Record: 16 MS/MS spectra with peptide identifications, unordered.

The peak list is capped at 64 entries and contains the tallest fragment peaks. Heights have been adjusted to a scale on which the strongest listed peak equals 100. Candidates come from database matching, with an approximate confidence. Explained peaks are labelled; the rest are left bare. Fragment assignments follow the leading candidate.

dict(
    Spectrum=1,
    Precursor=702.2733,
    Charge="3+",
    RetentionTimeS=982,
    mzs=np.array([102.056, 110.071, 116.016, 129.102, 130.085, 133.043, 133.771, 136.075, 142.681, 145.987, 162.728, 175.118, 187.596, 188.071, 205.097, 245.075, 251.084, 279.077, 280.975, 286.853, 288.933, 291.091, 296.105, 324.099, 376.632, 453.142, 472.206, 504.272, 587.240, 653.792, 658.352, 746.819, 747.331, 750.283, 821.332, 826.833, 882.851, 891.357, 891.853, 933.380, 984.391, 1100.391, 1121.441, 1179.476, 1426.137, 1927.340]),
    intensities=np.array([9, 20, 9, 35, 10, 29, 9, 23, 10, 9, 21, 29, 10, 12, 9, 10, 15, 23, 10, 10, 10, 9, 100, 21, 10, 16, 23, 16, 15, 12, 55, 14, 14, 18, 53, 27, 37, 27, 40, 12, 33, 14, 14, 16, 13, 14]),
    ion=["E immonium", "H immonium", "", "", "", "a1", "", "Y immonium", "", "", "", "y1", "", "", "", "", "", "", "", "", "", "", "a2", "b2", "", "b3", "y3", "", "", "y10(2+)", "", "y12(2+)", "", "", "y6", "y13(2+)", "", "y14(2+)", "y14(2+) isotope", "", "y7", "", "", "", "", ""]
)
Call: C(+57.02)YEC(+57.02)GEKGHYAYDC(+57.02)HR [firm]
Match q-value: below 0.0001
Stretches of unproven order: C1-Y2, G5-E6, K7-H9, A11-D13, C14-H15

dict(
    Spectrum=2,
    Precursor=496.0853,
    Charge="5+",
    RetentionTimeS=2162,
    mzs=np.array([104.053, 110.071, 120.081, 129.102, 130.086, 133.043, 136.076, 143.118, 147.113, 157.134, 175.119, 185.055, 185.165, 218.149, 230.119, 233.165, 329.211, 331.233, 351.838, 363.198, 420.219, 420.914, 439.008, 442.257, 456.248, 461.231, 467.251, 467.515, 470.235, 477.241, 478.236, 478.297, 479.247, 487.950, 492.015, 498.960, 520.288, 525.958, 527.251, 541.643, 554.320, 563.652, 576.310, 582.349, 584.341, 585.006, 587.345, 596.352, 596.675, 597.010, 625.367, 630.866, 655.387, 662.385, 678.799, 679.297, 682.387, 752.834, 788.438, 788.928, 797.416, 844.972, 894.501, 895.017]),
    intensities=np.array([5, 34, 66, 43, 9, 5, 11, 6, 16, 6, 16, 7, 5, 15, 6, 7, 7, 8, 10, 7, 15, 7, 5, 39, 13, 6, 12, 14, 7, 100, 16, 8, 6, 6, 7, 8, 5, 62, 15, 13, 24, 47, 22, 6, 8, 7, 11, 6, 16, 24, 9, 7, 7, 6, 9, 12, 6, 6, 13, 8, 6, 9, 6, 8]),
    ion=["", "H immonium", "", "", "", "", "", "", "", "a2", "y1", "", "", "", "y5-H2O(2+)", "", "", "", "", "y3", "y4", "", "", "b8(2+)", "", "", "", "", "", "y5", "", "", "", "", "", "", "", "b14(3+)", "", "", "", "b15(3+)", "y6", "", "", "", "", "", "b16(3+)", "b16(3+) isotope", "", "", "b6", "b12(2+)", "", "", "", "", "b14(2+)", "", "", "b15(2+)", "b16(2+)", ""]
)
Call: ALRDAKLDKAQIHDLVLVGGSTR [firm]
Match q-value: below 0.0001
Stretches of unproven order: A1-K6, L7-D8, K9-I12, H13-D14, S21-T22

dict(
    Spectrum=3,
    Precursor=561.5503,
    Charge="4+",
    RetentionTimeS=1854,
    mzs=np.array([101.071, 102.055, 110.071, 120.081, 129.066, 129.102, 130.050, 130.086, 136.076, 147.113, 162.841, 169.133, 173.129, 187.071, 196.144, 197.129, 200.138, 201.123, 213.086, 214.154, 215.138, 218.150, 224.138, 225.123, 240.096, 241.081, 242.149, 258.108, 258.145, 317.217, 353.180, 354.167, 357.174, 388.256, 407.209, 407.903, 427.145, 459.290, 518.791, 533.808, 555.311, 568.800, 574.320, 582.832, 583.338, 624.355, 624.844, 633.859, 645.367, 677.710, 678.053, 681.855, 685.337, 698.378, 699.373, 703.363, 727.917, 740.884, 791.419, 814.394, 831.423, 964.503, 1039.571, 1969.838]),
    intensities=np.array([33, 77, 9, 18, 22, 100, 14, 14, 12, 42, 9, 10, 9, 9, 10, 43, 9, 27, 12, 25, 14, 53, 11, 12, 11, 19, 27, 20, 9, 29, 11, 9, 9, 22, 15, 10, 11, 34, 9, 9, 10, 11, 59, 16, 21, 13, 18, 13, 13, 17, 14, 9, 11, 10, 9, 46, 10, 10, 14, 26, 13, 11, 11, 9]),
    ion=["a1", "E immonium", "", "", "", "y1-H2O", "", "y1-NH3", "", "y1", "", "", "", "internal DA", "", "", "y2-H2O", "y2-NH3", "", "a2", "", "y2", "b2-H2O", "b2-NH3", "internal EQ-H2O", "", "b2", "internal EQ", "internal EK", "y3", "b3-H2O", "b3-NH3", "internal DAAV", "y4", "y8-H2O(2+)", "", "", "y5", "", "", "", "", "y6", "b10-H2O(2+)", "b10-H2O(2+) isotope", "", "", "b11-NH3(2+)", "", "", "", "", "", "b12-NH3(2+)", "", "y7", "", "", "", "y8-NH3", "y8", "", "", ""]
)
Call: QLEEKEKLLATEQEDAAVAK [good]
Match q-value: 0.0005
Stretches of unproven order: Q1-L2, E3-E12

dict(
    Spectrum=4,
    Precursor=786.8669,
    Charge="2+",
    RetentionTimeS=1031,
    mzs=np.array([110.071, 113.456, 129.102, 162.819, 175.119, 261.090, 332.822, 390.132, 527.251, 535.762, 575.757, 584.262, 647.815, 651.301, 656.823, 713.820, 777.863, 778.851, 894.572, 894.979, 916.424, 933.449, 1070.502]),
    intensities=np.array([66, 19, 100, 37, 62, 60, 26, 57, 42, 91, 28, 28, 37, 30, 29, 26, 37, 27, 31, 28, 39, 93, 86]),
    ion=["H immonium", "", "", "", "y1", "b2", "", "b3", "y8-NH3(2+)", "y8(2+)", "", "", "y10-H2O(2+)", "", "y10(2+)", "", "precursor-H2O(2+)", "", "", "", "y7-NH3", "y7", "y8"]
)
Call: MEELHNQEMQKR [good]
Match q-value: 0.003
Stretches of unproven order: M1-E2, N6-K11

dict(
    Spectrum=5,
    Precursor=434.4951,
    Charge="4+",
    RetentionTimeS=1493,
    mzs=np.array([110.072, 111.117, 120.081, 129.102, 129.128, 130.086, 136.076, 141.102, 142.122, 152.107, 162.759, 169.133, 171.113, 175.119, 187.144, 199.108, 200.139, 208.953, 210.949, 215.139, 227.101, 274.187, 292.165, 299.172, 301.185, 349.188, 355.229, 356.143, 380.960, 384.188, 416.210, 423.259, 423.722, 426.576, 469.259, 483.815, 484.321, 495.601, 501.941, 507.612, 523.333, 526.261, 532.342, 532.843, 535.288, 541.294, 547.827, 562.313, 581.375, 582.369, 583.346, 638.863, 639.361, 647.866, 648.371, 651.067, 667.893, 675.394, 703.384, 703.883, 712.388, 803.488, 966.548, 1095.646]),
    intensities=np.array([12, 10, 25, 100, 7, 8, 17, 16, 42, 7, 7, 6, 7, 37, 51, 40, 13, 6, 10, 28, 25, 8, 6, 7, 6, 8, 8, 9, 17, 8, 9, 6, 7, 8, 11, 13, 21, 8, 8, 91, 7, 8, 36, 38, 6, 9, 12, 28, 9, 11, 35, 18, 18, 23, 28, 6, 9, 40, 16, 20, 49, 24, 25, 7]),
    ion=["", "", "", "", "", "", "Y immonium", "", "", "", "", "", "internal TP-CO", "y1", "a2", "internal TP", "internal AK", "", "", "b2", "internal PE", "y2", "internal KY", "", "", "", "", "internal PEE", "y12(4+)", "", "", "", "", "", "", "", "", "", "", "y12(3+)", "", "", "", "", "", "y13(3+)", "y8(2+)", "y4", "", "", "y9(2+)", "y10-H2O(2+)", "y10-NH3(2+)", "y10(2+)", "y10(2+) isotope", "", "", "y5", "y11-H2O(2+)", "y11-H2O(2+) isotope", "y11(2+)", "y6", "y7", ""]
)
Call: ITPEEAKYKLC(+57.02)KVR [firm]
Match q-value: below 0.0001
Stretches of unproven order: C11-K12

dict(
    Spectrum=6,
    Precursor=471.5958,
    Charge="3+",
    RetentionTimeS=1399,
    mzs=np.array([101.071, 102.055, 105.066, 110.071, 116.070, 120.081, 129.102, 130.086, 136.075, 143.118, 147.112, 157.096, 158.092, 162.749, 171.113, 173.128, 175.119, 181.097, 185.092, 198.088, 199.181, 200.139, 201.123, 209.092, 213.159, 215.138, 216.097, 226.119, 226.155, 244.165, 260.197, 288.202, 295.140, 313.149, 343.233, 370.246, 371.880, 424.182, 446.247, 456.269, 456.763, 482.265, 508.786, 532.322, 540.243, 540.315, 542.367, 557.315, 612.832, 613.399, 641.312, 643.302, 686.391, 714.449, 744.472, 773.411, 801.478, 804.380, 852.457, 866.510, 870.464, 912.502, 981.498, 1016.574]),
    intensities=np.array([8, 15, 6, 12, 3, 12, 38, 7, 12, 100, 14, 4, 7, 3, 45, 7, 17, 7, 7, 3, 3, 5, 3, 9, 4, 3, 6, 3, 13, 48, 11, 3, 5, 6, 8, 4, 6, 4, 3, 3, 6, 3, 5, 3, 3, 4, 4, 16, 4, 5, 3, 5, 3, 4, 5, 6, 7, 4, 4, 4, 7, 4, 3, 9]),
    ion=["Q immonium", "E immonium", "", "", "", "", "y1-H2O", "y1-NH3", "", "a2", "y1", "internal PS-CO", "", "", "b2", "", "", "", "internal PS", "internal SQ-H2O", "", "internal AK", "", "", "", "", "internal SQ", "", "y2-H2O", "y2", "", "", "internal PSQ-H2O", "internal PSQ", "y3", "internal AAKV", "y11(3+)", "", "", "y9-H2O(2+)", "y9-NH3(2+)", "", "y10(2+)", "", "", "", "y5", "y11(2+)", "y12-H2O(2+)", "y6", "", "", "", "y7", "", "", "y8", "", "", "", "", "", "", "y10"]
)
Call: GLEPSQSTAAKVPK [firm]
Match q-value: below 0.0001
Stretches of unproven order: G1-L2, S5-Q6, A10-K11

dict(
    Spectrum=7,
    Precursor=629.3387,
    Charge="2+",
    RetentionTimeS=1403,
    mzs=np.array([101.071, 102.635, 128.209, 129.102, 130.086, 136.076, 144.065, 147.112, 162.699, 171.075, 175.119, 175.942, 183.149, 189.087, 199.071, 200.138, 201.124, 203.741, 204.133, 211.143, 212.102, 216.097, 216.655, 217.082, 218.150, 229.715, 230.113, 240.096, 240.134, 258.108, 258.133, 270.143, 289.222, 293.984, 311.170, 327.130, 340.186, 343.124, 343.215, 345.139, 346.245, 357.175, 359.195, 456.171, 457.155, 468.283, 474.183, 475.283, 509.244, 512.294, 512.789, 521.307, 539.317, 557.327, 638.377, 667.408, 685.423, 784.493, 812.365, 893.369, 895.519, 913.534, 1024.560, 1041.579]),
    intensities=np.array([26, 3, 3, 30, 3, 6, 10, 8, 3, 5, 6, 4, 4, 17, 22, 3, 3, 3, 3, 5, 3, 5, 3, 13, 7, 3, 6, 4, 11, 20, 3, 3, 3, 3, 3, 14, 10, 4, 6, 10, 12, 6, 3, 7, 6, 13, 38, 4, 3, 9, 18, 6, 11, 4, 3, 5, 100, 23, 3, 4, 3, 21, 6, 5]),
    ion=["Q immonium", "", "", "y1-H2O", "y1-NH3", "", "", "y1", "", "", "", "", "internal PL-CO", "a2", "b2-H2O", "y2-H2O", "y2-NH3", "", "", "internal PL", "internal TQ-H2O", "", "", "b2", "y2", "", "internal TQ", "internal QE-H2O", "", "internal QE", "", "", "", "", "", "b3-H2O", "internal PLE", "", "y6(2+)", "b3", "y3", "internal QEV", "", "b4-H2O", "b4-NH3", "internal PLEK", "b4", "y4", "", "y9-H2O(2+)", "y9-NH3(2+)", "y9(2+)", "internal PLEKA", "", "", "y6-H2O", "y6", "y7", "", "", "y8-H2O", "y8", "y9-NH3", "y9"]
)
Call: DTQEVPLEKAK [firm]
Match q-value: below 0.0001
Stretches of unproven order: D1-T2, P6-L7

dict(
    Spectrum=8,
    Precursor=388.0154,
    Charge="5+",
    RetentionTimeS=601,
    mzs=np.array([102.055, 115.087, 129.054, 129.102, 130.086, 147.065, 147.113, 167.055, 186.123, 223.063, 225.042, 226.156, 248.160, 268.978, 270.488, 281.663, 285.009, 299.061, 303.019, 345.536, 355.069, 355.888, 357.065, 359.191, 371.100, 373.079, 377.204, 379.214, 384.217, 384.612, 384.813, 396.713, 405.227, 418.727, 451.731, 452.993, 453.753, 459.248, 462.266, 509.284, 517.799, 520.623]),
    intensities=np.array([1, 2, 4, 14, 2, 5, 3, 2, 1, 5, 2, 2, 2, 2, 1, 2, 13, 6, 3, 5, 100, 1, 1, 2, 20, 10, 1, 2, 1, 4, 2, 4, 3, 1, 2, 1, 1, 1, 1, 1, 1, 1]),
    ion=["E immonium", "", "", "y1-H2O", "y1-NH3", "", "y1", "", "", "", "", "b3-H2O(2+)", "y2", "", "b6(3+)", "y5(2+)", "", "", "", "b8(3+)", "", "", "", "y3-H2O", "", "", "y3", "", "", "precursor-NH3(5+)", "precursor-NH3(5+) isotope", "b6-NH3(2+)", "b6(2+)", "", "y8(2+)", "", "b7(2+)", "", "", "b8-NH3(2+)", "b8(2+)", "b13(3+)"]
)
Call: RRRPENPKPQDGKETK [good]
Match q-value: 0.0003
Stretches of unproven order: R1-N6, P9-D11, G12-K13

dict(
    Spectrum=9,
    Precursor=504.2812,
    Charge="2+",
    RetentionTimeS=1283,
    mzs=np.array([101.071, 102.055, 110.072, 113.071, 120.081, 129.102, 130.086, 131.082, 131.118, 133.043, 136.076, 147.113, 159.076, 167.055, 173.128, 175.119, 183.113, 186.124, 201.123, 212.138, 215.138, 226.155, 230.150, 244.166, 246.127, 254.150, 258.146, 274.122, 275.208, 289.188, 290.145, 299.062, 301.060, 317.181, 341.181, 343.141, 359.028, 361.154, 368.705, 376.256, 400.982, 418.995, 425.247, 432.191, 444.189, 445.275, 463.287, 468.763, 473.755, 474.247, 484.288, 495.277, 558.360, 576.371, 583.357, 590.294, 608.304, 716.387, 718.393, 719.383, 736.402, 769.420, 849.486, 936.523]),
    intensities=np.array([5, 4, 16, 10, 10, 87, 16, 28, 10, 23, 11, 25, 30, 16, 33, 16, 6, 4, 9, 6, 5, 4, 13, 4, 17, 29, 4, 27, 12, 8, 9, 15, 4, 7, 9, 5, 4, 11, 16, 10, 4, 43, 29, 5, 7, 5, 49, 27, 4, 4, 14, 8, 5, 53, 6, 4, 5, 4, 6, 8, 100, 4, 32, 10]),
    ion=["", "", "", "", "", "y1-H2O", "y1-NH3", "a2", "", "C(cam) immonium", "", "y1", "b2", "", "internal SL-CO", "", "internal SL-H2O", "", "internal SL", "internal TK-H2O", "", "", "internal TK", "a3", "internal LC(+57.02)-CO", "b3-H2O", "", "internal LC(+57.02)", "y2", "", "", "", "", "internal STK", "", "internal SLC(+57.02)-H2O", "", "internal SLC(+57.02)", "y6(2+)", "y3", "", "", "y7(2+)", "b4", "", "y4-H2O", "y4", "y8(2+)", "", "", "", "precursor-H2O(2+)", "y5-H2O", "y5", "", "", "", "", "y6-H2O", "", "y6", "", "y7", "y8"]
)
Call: ASLC(+57.02)ISTKK [firm]
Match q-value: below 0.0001
Stretches of unproven order: none

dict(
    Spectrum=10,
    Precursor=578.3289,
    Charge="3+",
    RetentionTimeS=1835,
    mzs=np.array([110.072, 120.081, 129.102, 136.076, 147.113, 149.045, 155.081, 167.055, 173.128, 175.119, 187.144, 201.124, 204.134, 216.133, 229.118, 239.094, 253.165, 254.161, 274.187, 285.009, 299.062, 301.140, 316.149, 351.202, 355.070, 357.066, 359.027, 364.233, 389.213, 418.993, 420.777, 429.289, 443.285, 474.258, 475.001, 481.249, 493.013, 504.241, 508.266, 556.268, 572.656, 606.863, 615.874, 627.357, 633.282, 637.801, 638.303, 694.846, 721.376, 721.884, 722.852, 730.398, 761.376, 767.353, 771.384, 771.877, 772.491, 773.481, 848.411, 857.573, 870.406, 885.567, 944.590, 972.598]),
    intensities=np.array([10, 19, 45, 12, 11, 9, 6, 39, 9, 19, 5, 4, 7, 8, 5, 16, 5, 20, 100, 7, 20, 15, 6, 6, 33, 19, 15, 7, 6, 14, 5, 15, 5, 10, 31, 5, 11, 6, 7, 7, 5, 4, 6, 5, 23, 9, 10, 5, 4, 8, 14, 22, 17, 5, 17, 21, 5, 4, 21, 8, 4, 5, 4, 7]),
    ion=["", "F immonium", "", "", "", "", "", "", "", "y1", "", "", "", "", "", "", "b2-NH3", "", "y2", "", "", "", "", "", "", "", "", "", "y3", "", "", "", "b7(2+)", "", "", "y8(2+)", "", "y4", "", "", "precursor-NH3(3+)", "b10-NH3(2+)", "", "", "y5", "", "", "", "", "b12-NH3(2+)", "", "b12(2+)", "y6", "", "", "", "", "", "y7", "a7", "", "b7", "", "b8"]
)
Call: IRKLFNLSKEDDVR [firm]
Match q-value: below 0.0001
Stretches of unproven order: I1-N6

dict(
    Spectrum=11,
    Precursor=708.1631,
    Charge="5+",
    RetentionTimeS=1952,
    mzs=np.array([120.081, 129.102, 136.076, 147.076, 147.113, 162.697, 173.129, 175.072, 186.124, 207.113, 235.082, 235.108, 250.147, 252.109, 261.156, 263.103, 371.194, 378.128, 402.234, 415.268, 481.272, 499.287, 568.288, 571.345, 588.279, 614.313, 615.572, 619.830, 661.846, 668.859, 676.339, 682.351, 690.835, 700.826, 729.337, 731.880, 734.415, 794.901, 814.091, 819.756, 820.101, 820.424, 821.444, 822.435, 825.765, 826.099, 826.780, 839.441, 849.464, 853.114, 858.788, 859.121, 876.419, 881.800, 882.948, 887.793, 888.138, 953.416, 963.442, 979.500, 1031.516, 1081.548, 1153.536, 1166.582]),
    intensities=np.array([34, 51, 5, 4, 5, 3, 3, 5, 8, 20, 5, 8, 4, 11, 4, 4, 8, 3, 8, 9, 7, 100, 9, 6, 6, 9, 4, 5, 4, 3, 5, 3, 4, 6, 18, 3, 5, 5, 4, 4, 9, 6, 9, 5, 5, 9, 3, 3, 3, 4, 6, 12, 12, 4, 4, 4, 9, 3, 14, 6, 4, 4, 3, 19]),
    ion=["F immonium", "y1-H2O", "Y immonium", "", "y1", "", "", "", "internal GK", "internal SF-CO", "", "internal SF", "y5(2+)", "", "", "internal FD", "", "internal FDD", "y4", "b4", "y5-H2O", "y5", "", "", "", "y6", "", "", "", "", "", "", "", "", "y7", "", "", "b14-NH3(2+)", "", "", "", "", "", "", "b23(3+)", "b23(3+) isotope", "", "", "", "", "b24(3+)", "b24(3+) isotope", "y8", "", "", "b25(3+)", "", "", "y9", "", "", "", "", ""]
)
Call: KTGKPMINLYTDKDTGKPKGEATVSFDDPPSAK [good]
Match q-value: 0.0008
Stretches of unproven order: K1-K4, P5-T23, P30-A32

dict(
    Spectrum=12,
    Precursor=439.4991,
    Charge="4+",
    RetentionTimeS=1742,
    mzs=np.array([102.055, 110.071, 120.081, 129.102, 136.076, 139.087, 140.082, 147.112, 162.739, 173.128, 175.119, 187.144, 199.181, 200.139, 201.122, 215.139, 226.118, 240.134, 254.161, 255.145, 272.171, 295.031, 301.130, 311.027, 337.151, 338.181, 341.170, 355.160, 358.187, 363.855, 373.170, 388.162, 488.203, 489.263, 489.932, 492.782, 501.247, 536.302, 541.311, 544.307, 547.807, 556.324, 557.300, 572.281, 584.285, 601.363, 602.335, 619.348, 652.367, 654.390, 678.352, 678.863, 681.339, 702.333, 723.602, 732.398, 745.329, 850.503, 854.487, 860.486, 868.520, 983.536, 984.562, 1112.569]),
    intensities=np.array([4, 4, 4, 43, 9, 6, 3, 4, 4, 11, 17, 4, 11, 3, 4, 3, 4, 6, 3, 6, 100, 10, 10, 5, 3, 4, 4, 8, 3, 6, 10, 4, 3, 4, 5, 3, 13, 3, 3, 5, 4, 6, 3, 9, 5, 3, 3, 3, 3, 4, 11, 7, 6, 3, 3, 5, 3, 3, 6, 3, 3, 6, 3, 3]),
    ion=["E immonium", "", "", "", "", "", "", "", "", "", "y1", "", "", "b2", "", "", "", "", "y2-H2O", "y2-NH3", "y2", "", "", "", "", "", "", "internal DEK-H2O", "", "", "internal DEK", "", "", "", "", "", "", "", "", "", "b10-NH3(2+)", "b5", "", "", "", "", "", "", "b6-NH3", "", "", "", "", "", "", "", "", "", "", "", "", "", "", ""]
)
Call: KAARELLTLDEKDPR [good]
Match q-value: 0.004
Stretches of unproven order: K1-A2, A3-E5, L6-D13

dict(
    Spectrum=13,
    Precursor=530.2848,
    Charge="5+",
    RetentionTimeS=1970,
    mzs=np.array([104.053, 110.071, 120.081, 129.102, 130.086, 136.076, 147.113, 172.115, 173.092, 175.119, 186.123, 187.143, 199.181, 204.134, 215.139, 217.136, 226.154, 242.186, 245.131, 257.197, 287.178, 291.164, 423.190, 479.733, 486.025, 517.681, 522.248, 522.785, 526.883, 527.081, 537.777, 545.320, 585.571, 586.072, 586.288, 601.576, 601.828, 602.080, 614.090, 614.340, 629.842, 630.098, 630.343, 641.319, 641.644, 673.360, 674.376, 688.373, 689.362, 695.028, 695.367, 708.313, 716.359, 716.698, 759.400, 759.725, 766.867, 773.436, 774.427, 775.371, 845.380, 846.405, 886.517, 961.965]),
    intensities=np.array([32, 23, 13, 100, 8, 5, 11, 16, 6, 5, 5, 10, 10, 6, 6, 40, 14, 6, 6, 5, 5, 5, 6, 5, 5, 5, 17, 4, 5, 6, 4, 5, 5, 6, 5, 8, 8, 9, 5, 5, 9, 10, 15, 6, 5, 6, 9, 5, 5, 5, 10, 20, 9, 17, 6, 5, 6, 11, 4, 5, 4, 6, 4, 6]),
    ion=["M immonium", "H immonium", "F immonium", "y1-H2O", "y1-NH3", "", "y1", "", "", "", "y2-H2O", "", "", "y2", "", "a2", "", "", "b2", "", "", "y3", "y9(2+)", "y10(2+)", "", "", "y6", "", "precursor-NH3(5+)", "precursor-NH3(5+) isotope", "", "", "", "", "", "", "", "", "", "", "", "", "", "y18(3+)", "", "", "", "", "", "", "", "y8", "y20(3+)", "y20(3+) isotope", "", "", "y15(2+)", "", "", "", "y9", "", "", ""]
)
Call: MLKKPKFELGKLM(+15.99)ELHGEGSSSGK [good]
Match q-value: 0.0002
Stretches of unproven order: M1-L2, P5-K6, F7-L9, G10-E14, G17-E18, G19-S21

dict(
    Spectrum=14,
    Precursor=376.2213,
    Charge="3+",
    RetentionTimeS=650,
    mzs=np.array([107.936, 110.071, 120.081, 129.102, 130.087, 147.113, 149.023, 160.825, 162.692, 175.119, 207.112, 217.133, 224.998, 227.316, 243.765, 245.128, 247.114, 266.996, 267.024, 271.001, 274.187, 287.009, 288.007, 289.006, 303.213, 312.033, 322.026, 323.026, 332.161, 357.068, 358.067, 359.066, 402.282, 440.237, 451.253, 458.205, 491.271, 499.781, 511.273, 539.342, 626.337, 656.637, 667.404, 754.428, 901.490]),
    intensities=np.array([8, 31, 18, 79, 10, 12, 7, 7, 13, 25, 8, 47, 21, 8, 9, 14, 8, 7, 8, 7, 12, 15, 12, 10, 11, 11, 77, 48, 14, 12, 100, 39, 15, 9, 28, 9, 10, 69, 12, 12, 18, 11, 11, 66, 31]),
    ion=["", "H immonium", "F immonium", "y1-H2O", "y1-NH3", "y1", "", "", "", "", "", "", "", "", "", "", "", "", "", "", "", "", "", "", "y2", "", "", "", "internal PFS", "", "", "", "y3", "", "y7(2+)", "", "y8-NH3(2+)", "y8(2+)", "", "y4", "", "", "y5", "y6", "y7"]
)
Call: KPFSQHVRK [firm]
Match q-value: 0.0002
Stretches of unproven order: none

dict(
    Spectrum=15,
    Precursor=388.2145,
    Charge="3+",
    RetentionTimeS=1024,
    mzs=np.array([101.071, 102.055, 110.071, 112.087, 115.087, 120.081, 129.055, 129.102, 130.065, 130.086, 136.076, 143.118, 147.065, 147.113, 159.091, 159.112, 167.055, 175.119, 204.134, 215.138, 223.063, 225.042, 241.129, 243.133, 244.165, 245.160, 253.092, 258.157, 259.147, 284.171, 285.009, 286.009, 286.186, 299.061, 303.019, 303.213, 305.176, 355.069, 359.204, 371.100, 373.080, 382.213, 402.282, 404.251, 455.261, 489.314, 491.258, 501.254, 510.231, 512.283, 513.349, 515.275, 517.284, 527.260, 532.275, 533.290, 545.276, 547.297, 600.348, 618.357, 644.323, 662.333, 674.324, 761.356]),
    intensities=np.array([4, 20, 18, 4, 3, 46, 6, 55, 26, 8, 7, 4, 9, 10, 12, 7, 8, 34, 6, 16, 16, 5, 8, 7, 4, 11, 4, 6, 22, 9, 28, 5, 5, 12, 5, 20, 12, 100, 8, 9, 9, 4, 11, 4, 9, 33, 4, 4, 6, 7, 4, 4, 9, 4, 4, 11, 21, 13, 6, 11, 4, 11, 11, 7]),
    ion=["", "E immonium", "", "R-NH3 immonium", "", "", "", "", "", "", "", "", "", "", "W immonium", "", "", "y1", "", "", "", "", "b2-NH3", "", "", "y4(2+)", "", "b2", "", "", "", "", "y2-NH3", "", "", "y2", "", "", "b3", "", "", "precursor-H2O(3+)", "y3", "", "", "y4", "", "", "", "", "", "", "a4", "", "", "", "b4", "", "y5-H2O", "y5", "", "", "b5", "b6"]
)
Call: TRTWESVKR [firm]
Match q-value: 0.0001
Stretches of unproven order: T1-R2

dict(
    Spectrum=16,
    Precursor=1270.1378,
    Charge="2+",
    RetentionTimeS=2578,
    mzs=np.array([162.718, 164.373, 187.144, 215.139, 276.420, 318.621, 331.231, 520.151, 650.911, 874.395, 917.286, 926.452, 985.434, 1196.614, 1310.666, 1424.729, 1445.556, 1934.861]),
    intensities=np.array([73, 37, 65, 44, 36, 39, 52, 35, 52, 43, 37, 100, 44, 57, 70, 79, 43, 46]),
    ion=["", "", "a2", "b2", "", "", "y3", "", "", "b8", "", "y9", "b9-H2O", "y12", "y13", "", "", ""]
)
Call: TIAEC(+57.02)LADELINAAKGSSNSYAIK [good]
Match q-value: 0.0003
Stretches of unproven order: T1-I2, A3-D8, E9-I11, A13-K15, G16-Y21, A22-K24

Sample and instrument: The sample was taken from Homo sapiens. The study examines PRMT5, a symmetric arginine dimethyltransferase, and its interacting nuclear and mitochondrial proteins in human cells, and evaluates arginine methylation of these partners. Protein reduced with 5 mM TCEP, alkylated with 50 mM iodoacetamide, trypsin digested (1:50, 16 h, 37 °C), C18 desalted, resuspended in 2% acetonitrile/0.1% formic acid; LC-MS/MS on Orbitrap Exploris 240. Recorded for this sample: treatment: untreated. Enzyme used for proteolysis: trypsin. Note that the data were acquired on Orbitrap Exploris 240 with HCD fragmentation.